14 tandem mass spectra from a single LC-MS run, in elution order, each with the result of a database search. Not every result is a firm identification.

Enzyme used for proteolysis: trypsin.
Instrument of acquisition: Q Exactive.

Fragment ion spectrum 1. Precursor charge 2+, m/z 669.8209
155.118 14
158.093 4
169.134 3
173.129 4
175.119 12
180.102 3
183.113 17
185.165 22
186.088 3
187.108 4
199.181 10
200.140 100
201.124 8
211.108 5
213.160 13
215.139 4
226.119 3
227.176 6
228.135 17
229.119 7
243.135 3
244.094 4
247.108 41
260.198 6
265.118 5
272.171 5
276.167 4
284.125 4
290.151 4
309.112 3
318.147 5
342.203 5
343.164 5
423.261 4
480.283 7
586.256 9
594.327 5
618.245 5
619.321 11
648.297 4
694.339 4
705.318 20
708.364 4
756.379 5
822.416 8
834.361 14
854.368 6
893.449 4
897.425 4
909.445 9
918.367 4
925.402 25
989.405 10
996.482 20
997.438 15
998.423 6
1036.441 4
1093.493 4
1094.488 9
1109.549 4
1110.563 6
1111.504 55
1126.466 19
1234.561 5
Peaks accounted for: nothing assigned
Best hit: no reliable match
Neutral mass: 1337.627 Da

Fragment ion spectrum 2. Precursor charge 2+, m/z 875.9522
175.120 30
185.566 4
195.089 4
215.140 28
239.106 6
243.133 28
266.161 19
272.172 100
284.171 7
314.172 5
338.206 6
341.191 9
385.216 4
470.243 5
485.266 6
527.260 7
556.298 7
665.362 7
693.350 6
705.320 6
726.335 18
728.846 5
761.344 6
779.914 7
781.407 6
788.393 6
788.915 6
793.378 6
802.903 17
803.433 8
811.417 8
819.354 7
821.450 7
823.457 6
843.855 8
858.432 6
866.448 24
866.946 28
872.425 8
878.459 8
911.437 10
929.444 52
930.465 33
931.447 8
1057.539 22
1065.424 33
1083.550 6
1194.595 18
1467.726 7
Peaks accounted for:
929.444: y9+
243.133: b2+
866.946: precursor-NH3++
215.140: a2+
866.448: precursor-H2O++
1057.539: y10+
266.161: y2-H2O+
1194.595: y11+
911.437: y9-H2O+
341.191: y3+
878.459: b8+
872.425: y8+
803.433: b7-H2O+
556.298: b5+
527.260: y5+
665.362: a6+
284.171: y2+
821.450: b7+
693.350: b6+
793.378: b15-H2O++
338.206: b3-H2O+
485.266: b4+
314.172: int(LEA)
470.243: y4+
195.089: int(GH)
Best hit: EILEAHKGPFTGEGHK as its M+1 isotope [very strong]
Formula: C78H120N22O24; Backbone bonds with an ion: 10 of 15; Neutral mass: 1749.890 Da (M+1 peak)

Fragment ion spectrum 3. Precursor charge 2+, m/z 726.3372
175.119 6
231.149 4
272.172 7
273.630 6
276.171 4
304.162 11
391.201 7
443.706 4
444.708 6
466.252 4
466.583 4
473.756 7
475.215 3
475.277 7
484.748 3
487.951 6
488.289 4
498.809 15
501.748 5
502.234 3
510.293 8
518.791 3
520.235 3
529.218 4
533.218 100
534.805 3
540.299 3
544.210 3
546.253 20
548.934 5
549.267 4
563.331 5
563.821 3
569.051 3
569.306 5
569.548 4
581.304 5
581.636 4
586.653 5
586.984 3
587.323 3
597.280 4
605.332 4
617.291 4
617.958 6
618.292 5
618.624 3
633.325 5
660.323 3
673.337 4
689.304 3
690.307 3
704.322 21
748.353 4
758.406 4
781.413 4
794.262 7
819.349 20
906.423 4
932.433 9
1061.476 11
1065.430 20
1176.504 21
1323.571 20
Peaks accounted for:
704.322: y6+
1176.504: y10+
819.349: y7+
1323.571: y11+
546.253: y4+
304.162: y2+
1061.476: y9+
932.433: y8+
391.201: b3+
175.119: y1+
444.708: b8-H2O++
633.325: b5+
617.291: y5+
748.353: b6+
906.423: b8+
605.332: a5+
276.171: b2+
502.234: b4-H2O+
Best hit: KFDEIDSAP[Oxidation]EER [moderate]
Neutral mass: 1450.660 Da

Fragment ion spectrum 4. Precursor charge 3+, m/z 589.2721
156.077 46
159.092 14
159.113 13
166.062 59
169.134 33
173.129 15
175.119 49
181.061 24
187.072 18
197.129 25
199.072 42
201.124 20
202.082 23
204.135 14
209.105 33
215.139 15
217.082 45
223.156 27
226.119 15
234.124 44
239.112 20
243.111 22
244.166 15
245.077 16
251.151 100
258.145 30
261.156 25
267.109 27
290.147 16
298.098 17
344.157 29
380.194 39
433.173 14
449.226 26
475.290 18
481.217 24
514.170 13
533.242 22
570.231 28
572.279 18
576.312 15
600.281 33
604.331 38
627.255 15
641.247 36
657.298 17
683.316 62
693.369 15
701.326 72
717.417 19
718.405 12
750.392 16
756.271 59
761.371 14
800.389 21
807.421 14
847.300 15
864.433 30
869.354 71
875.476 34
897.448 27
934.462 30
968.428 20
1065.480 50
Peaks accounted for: nothing assigned
Best hit: unknown
Neutral mass: 1764.794 Da

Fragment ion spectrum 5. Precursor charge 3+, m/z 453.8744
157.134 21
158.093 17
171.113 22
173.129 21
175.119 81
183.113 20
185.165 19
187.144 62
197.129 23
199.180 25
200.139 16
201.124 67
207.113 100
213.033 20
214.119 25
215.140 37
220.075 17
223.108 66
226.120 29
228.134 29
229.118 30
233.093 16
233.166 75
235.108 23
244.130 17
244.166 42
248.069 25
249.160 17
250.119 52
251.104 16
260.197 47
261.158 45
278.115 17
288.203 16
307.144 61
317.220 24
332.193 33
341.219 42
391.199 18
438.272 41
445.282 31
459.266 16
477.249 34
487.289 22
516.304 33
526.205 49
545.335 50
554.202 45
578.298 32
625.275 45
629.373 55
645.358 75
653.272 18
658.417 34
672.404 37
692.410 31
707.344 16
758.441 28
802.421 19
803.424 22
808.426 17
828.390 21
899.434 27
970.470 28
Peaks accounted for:
307.144: y2+
477.249: y4+
578.298: y5+
970.470: y9+
899.434: y8+
248.069: b2+
828.390: y7+
220.075: a2+
Best hit: SC[Carbamidomethyl]AAAAIDTGLC[Carbamidomethyl]K, carrying a sodium ion in place of a proton (+21.982 Da) at an undetermined site [weak]
Neutral mass: 1358.601 Da

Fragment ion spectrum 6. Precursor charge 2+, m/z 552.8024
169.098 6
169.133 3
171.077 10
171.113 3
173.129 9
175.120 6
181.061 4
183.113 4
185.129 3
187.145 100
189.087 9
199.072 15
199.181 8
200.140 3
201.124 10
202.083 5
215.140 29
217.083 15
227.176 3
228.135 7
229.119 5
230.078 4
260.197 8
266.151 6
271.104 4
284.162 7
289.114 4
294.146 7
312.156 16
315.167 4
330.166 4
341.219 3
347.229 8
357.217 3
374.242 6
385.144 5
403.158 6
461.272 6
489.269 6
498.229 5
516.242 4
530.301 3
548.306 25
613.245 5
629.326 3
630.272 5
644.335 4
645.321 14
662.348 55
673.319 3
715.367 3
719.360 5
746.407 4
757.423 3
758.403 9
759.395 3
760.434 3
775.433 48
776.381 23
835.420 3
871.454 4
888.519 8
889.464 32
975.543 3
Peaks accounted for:
187.145: a2+
889.464: y8+
215.140: b2+
776.381: y7+
260.197: y2+
489.269: y4+
374.242: y3+
719.360: y6+
871.454: y8-H2O+
357.217: y3-NH3+
Best hit: TILGTEDNIK as its M+1 isotope [very strong]
Formula: C47H82N12O18; Backbone bonds with an ion: 6 of 9; Neutral mass: 1103.590 Da (M+1 peak)

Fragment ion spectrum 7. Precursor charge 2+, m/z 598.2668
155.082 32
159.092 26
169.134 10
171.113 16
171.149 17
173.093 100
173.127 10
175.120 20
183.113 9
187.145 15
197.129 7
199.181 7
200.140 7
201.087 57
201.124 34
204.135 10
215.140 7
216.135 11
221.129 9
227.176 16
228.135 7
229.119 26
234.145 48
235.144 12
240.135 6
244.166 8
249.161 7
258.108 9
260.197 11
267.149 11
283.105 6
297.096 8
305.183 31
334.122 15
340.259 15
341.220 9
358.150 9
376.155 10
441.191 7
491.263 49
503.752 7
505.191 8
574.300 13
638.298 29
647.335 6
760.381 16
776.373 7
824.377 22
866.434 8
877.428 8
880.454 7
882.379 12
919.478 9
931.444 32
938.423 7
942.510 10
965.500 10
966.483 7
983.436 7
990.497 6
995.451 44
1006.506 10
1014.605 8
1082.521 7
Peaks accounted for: nothing assigned
Best hit: no confident match
Neutral mass: 1194.519 Da

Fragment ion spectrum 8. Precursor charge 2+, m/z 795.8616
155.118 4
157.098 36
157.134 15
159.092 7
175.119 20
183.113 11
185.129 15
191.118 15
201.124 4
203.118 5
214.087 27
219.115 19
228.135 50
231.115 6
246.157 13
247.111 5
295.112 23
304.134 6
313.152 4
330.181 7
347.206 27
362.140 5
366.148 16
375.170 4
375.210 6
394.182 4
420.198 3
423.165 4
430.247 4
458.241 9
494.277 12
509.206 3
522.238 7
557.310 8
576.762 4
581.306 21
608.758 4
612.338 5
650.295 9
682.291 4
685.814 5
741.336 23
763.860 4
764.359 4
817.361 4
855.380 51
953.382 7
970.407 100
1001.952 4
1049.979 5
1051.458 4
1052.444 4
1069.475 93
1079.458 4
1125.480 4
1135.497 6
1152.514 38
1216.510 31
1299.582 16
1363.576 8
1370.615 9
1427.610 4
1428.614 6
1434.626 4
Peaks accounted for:
970.407: y8+
1069.475: y9+
855.380: y7+
228.135: b3+
1152.514: y10-CH4SO+
157.098: b2+
1216.510: y10+
347.206: y3+
295.112: int(FM[Oxidation])
741.336: y6+
175.119: y1+
219.115: int(AF)
1299.582: y11-CH4SO+
366.148: int(AFM[Oxidation])
191.118: int(AF-CO)
246.157: y2+
1370.615: y12-CH4SO+
458.241: b5-CH4SO+
650.295: y11-CH4SO++
1363.576: y11+
557.310: b6-CH4SO+
330.181: y3-NH3+
953.382: y8-NH3+
522.238: b5+
375.210: b4+
247.111: int(M[Oxidation]V)
362.140: int(M[Oxidation]VD)
1052.444: y9-NH3+
764.359: precursor-CH4SO++ M+1
682.291: y11++
1434.626: y12+
763.860: precursor-CH4SO++
608.758: y10++
394.182: int(FM[Oxidation]V)
1051.458: y9-H2O+
576.762: y10-CH4SO++
509.206: int(FM[Oxidation]VD)
Best hit: GVAFM[Oxidation]VDNC[Trioxidation]SRTAR [strong]
Formula: C62H103N21O24S2; Mass error: +10.1 ppm; Backbone bonds with an ion: 10 of 13; Neutral mass: 1589.709 Da

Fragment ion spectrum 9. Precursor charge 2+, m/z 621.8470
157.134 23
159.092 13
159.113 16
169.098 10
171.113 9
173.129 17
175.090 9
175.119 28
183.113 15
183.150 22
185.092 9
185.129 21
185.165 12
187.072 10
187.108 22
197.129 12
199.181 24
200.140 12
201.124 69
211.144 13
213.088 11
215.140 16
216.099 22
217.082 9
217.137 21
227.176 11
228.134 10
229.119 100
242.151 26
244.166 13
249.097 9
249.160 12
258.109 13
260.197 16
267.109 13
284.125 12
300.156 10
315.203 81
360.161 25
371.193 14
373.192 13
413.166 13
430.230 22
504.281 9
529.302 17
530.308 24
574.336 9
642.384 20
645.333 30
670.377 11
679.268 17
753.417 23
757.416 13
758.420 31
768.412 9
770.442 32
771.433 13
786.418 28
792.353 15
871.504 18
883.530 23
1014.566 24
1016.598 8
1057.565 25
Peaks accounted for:
758.420: y7+
645.333: y6+
175.119: y1+
242.151: b3+
1057.565: y10+
530.308: y5+
157.134: a2+
185.129: b2+
871.504: y8+
371.193: b4+
Best hit: LAGELIDAVQGR as its M+1 isotope [very strong]
Formula: C53H92N16O18; Backbone bonds with an ion: 7 of 11; Neutral mass: 1241.679 Da (M+1 peak)

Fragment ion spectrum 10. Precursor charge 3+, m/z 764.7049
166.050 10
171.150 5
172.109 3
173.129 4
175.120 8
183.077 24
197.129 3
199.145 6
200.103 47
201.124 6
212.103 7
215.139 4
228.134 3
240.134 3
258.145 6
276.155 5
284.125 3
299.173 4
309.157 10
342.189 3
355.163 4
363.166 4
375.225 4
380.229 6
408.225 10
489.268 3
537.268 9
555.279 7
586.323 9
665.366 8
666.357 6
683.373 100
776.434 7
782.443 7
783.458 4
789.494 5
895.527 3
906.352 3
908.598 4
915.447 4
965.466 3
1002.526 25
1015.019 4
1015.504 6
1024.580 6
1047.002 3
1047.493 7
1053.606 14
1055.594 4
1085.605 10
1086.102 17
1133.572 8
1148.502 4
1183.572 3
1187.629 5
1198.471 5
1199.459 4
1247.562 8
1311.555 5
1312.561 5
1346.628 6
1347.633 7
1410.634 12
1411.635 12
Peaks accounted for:
683.373: y6+
200.103: b2+
183.077: b2-NH3+
408.225: int(VPPN)
309.157: int(PPN)
537.268: int(PPNVE)
586.323: y5+
665.366: y6-H2O+
782.443: y7+
212.103: int(PN)
258.145: y2-H2O+
1024.580: y9+
276.155: y2+
1187.629: y10+
363.166: b3+
375.225: y3+
1047.002: y17++
172.109: a2+
342.189: y6++
965.466: y16++
895.527: y8+
489.268: y4+
197.129: int(VP)
Best hit: AQYSM[Oxidation]ELD[Methyl]HYELVPPNVEK [weak] or AQYSM[Oxidation]E[Methyl]LDHYELVPPNVEK [weak]
The peaks do not settle the modification site.
Neutral mass: 2291.093 Da

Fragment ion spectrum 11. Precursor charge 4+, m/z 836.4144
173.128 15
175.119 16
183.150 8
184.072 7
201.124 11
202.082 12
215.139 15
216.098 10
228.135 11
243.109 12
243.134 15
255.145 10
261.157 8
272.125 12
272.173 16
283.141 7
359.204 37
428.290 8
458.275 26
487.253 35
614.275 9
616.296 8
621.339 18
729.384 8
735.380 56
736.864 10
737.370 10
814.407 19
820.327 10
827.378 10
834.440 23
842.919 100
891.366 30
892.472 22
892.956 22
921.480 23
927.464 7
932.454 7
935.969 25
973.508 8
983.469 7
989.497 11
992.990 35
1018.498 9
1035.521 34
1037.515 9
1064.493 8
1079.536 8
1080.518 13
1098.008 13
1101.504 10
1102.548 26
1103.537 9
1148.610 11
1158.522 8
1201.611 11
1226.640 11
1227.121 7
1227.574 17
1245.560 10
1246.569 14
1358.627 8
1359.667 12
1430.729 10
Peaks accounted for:
842.919: y16++
735.380: y6+
359.204: y3+
992.990: y19++
1035.521: y9+
891.366: b8+
458.275: y4+
935.969: y18++
921.480: y8+
814.407: y15++
621.339: y5+
175.119: y1+
272.173: y2+
173.128: int(SL-CO)
1246.569: b25-NH3++
1098.008: b22++
202.082: int(NS)
272.125: b3+
228.135: int(LN)
201.124: int(SL)
1148.610: y10+
1245.560: b12+
820.327: b7+
1101.504: b10+
255.145: y2-NH3+
614.275: b12-H2O++
1018.498: y9-NH3+
1158.522: b11+
184.072: int(NS-H2O)
Best hit: AAEYM[Oxidation]THAPLGSLNSVGGVATEINSVNYVSPR + a sodium ion in place of a proton (+21.982 Da) (site open) [moderate] or AAEYMTH[Oxidation]APLGSLNSVGGVATEINSVNYVSPR with a sodium ion in place of a proton (+21.982 Da) (unlocalised) [very weak]
The peaks do not settle the modification site.
Neutral mass: 3341.628 Da

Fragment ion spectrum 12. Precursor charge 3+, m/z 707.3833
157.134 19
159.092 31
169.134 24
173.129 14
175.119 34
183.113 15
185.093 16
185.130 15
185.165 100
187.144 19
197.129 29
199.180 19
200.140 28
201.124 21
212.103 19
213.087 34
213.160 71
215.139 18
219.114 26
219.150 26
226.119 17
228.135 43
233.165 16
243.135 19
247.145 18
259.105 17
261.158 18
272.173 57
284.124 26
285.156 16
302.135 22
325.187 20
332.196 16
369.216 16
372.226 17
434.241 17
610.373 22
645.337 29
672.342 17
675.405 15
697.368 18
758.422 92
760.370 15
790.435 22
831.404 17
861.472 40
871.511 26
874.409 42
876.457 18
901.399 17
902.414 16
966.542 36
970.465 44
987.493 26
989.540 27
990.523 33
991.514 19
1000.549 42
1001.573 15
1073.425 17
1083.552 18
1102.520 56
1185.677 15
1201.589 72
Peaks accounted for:
861.472: y8+
966.542: b8+
990.523: y9+
790.435: y7+
610.373: b5+
261.158: b2+
215.139: y4-NH3++
233.165: a2+
675.405: y6+
Best hit: IFLHVLNEYEADTQSVIK as its M+1 isotope [strong]
Formula: C97H151N23O30; Backbone bonds with an ion: 7 of 17; Neutral mass: 2119.128 Da (M+1 peak)

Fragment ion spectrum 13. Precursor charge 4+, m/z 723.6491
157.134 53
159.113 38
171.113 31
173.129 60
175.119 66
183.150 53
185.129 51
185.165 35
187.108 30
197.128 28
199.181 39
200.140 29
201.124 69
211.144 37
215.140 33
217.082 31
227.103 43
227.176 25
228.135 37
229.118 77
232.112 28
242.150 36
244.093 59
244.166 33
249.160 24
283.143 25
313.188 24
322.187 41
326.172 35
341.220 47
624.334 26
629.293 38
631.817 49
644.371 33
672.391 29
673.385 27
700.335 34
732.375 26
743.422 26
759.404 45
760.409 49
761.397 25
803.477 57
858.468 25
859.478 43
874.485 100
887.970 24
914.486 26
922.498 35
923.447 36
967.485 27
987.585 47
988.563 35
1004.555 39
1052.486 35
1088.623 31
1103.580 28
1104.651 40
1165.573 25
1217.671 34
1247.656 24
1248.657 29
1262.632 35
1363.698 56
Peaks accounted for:
1363.698: y12+
157.134: a2+
185.129: b2+
631.817: y11++
341.220: y3+
1052.486: y9+
1262.632: y11+
244.166: y2+
171.113: y3++
1165.573: y10+
249.160: y4++
Best hit: ALAAVGFNITSIRDVTPIAH[Oxidation]NGC[Carbamidomethyl]RPPK [very weak]
Neutral mass: 2890.567 Da

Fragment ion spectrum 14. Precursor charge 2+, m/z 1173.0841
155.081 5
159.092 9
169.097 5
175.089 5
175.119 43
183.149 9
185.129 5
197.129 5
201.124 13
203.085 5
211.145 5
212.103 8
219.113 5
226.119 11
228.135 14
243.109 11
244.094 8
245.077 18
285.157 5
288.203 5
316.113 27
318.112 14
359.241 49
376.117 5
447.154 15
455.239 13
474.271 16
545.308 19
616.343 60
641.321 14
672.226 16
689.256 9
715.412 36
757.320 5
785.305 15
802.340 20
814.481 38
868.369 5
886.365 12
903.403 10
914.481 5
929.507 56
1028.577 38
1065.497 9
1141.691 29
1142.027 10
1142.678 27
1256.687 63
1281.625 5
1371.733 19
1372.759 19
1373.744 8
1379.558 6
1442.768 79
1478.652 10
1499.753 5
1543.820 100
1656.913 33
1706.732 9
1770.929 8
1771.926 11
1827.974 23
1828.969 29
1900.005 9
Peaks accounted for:
1543.820: y14+
1442.768: y13+
1256.687: y12+
616.343: y6+
929.507: y9+
359.241: y3+
175.119: y1+
1028.577: y10+
814.481: y8+
715.412: y7+
1656.913: y15+
1828.969: y17+ M+1
316.113: int(N[Deamidated]EA)
1827.974: y17+
802.340: b8+
545.308: y5+
245.077: int(N[Deamidated]E)
474.271: y4+
672.226: b7-NH3+
447.154: b4+
785.305: b8-NH3+
318.112: b3+
228.135: int(NI)
886.365: b9-NH3+
1771.926: y16+ M+1
243.109: int(AGN)
689.256: b7+
159.092: Imm-W
1770.929: y16+
288.203: y2+
285.157: int(GNI)
175.089: a2+
376.117: int(MN[Deamidated]E)
185.129: int(AI)
914.481: y17++
203.085: b2+
Best hit: AMN[Deamidated]EAGNITWDLVDVVAADAIR [very strong]
Formula: C101H161N27O35S; Mass error: +7.1 ppm; Backbone bonds with an ion: 19 of 21; Neutral mass: 2344.154 Da